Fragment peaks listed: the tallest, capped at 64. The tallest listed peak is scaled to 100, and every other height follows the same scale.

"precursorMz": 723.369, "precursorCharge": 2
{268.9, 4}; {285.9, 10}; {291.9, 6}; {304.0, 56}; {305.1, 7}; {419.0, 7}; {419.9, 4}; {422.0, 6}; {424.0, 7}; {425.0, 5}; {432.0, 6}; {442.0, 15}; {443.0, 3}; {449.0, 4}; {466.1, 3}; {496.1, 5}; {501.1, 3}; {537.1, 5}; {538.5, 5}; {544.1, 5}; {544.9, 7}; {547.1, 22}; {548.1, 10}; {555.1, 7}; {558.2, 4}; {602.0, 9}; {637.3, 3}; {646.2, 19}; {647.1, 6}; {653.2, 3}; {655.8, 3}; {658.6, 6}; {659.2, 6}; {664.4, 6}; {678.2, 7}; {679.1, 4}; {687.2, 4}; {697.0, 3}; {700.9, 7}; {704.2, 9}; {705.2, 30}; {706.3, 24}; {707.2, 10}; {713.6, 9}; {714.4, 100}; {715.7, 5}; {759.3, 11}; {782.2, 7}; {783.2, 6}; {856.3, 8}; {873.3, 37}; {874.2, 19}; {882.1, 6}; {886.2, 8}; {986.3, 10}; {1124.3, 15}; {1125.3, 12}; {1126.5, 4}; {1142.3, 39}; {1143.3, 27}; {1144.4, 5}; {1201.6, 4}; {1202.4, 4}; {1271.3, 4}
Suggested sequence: ENDTINLVKDER 99%
PTMs: none | Calculated mass: 1444.7158 Da | Bond coverage: 10 of 11 | Protein: Transcriptional regulatory protein YpdB (ypdB, P0AE40) | Neutral mass: 1444.723 Da | Stretches of unproven order: E1-N2
Identified fragments:
y2+	304.0
y3+	419.0
y4+	547.1
y5+	646.2
y6+	759.3
y7+	873.3
y8+	986.3
y9++	544.1
y10+	1202.4
y10++	602.0
b6+	687.2
b10+	1142.3
b11+	1271.3
y2-H2O+	285.9
y7-NH3+	856.3
b4-H2O+	442.0
b5-H2O+	555.1
b7-H2O+	782.2
b10-H2O+	1124.3
a4+	432.0
p-H2O++	714.4
y4+ M+1	548.1
y5+ M+1	647.1
y7+ M+1	874.2
b10+ M+1	1143.3

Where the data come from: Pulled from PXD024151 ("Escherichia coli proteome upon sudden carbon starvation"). Sample species: Escherichia coli. The sample: material: cells. Proteins were cut into peptides with trypsin. The instrument in this experiment was LTQ Orbitrap Elite; ions were fragmented by CID. Expect fragment mass errors of up to 0.5 m/z.